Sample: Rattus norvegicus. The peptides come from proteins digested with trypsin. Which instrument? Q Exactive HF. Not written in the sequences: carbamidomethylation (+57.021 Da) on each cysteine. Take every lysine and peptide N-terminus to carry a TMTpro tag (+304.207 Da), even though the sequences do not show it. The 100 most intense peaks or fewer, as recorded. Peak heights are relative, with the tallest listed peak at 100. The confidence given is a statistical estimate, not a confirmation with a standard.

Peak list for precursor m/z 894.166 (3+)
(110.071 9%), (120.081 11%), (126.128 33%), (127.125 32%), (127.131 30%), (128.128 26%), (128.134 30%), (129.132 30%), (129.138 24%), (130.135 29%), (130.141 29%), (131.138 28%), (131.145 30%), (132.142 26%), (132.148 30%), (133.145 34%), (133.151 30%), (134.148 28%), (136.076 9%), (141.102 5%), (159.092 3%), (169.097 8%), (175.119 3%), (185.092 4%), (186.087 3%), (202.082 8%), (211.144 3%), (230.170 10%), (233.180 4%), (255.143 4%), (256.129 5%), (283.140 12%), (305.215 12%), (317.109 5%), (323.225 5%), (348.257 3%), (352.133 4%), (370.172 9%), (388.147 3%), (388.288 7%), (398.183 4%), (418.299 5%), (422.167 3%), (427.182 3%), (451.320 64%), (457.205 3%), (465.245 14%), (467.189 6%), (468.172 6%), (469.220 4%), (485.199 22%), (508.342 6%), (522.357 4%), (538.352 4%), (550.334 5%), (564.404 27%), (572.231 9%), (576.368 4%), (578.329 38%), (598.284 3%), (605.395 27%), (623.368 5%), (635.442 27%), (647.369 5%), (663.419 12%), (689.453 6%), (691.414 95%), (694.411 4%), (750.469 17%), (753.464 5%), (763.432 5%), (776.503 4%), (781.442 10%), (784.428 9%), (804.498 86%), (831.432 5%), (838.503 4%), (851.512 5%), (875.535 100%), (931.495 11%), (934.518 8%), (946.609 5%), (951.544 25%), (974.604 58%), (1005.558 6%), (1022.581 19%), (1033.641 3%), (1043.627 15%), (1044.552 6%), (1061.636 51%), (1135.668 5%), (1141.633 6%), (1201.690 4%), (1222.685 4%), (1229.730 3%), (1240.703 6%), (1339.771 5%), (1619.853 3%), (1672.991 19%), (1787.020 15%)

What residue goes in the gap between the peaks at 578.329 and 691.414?
The two peaks differ by 113.085; this matches leucine or isoleucine (L/I), residue mass 113.084.

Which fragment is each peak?
875.535 b5, 691.414 b3, 804.498 b4, 451.320 y1, 974.604 b6, 1061.636 b7, 578.329 b2, 133.145 tag reporter, 126.128 tag reporter, 127.125 tag reporter, 128.134 tag reporter, 129.132 tag reporter, 133.151 tag reporter, 131.145 tag reporter, 127.131 tag reporter, 132.148 tag reporter, 130.141 tag reporter, 130.135 tag reporter, 134.148 tag reporter, 131.138 tag reporter, 635.442 y3, 564.404 y2, 128.128 tag reporter, 132.142 tag reporter, 951.544 y6, 129.138 tag reporter, 485.199 internal-PANSD, 1022.581 y7, 750.469 y4, 1043.627 b7-18, 465.245 b1, 283.140 internal-PAN, 305.215 intact tag, 663.419 a3, 370.172 internal-SPAN, 202.082 internal-NS, 934.518 y6-17, 169.097 internal-PA, 1005.558 y7-17, 317.109 internal-NSD, 141.102 internal-PA-28, 256.129 internal-SPA, 550.334 a2, 1135.668 y8, 946.609 a6, 185.092 internal-SP, 776.503 a4, 186.087 internal-AN, 1033.641 a7, 1619.853 y13, 1229.730 b9, 388.147 internal-ANSD, 598.284 internal-PANSDL

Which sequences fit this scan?
CLILAVSPANSDLANSDALK (0.99)